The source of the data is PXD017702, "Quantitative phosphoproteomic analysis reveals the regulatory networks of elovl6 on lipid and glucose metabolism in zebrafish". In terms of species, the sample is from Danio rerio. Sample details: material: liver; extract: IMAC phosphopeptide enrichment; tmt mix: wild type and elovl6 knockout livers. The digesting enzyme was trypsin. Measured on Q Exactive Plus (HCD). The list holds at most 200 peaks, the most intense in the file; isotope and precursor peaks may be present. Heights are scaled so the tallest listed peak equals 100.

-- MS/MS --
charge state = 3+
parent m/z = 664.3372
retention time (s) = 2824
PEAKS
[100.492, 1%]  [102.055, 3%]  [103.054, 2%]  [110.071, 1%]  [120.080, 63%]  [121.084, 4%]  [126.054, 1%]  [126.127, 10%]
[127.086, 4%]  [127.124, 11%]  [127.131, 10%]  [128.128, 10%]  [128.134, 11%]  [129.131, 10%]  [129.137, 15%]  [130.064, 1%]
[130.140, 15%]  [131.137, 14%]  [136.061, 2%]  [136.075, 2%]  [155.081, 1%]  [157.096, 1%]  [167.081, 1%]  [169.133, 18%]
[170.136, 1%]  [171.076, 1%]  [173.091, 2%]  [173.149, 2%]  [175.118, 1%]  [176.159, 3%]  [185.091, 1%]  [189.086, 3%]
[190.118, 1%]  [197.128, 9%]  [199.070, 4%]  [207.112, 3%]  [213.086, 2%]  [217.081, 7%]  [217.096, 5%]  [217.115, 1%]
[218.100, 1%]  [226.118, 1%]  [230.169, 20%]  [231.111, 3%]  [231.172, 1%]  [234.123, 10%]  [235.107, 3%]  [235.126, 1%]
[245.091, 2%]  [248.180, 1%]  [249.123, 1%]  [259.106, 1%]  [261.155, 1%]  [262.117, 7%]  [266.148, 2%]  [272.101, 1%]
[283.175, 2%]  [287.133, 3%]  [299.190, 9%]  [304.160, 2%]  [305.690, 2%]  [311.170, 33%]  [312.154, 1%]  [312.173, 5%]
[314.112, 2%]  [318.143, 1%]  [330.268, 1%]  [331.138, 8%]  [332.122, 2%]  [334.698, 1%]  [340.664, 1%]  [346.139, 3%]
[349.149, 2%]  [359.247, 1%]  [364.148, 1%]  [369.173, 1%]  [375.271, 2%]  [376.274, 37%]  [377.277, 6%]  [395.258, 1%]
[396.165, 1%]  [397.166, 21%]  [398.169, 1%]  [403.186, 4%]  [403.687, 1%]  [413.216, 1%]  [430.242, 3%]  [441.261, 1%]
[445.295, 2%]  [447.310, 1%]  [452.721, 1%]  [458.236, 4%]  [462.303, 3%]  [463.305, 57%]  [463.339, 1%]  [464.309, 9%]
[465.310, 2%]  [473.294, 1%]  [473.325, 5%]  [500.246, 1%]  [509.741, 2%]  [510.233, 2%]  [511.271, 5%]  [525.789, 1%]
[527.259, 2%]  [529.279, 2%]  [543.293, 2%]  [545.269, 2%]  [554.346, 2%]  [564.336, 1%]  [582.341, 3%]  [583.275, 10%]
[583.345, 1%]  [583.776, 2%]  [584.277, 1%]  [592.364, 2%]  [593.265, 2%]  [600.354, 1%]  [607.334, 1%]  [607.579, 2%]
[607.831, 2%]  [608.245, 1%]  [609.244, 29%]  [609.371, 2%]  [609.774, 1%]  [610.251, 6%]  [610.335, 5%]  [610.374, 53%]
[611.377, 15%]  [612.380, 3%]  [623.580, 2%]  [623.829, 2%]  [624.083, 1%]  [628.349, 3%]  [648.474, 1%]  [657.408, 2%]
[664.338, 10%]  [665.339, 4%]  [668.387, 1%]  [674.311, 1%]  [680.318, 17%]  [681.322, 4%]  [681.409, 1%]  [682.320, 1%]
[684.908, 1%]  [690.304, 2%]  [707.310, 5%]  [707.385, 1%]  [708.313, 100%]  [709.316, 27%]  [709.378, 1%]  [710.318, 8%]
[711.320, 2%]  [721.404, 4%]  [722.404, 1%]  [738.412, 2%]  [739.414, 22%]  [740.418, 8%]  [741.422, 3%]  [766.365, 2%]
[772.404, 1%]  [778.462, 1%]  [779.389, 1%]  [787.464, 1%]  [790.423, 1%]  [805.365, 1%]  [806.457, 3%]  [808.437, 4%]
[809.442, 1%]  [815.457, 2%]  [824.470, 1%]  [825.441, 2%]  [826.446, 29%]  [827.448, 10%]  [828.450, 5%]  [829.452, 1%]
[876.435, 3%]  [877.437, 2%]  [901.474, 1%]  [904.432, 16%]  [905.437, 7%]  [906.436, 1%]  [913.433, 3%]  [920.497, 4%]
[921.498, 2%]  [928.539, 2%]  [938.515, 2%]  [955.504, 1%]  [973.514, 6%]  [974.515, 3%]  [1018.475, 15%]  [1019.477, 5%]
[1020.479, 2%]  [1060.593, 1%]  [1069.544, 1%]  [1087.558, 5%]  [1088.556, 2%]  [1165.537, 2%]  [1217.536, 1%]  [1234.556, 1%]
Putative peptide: [TMT6plex]-S[Phospho]PDVPVNFSEFSK[TMT6plex]
Probability correct: 99%
Runners-up: none
Modified residues: a TMT 6/10/11-plex tag on the N-terminus, phosphorylation on S1 and a TMT 6/10/11-plex tag on K13
Formula: C82[13C]8H138N17[15N]2O29P
Theoretical neutral mass: 1989.9855 Da
Precursor error: +2.2 ppm
Explained intensity: 82%
Cleavages seen: 11 of 12
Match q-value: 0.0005
Organism: Danio rerio
Precursor neutral mass: 1989.990 Da
Explained peaks:
y1	376.274
y2	463.305
y3	610.374
y3 2+	305.690
y4	739.414
y5	826.446
y6	973.514
y7	1087.558
b1	397.166
b3	609.244
b4	708.313
b5	805.365
b6	904.432
b7	1018.475
b8	1165.537
y1-NH3	359.247
y2-H2O	445.295
y3-H2O	592.364
y4-H2O	721.404
y5-H2O	808.437
y6-H2O	955.504
y7-H2O	1069.544
b3-H3PO4	511.271
b4-H3PO4	610.335
b4-H2O	690.304
b5-H3PO4	707.385
b6-H3PO4	806.457
b7-H3PO4	920.497
b9-H2O	1234.556
a1	369.173
a4	680.318
a6	876.435
VP-CO internal	169.133
PD-CO internal	185.091
SE-CO internal	189.086
VP internal	197.128
SE-H2O internal	199.070
FS-CO internal	207.112
PD internal	213.086
SE internal	217.081
FS-H2O internal	217.096
NF-CO internal	234.123
FS internal	235.107
NF internal	262.117
PVN internal	311.170
PDV internal	312.154
NFS-H2O internal	331.138
FSE-H2O internal	346.139
NFS internal	349.149
FSE internal	364.148
PVNF internal	458.236
PVNFS internal	545.269
PVNFSE internal	674.311
imm(E)	102.055
imm(F)	120.080
tag ion	230.169
tag reporter	126.127
tag reporter	127.124
tag reporter	127.131
tag reporter	128.128
tag reporter	128.134
tag reporter	129.131
tag reporter	129.137
tag reporter	130.140
tag reporter	131.137
imm(F) M+1	121.084
VP-CO internal M+1	170.136
FS-H2O internal M+1	218.100
tag ion M+1	231.172
NF-CO internal M+1	235.126
PVN internal M+1	312.173
y1 M+1	377.277
b1 M+1	398.169
y2 M+1	464.309
y2 M+2	465.310
b3 M+1	610.251
y3 M+1	611.377
y3 M+2	612.380
a4 M+1	681.322
a4 M+2	682.320
b4 M+1	709.316
b4 M+2	710.318
b4 M+3	711.320
y4-H2O M+1	722.404
y4 M+1	740.418
y4 M+2	741.422
y5-H2O M+1	809.442
y5 M+1	827.448
y5 M+2	828.450
y5 M+3	829.452
a6 M+1	877.437
b6 M+1	905.437
b6 M+2	906.436
b7-H3PO4 M+1	921.498
y6 M+1	974.515
b7 M+1	1019.477
b7 M+2	1020.479
y7 M+1	1088.556